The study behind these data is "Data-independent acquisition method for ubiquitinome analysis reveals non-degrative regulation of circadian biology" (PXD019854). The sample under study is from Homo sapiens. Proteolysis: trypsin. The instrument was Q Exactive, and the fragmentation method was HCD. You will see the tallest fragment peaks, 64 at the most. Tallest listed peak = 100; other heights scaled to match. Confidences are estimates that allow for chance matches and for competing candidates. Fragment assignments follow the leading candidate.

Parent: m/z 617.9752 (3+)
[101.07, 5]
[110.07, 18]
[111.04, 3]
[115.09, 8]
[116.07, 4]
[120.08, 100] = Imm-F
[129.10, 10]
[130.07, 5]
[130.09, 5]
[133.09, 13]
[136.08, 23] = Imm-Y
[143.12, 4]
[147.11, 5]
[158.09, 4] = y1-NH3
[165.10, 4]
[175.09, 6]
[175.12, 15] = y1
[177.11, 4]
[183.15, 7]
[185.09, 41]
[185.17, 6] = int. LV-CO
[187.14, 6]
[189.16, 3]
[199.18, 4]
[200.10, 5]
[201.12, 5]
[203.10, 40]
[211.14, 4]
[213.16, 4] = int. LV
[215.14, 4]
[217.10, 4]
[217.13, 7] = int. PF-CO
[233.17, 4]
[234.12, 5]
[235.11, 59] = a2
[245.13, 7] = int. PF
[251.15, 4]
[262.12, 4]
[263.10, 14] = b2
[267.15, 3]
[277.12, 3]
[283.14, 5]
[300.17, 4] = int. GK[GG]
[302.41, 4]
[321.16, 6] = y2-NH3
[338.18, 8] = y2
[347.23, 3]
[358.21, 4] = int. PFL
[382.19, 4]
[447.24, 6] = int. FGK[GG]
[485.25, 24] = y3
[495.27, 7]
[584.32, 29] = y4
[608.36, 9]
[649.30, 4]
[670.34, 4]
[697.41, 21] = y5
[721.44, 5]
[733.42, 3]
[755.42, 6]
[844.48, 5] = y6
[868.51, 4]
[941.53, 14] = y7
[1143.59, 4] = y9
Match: DFFGK[GG]SDPFLVFYR
How sure: 0.99
Could also be: none in contention
PTMs: a diglycine remnant of ubiquitin on K5 | Monoisotopic mass: 1850.8992 Da | Precursor error: +2.5 ppm | Matched intensity: 55% | Bonds covered: 9 of 13 | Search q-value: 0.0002 | Order not fixed by the main ion series: D1-F2, F3-K5, S6-D7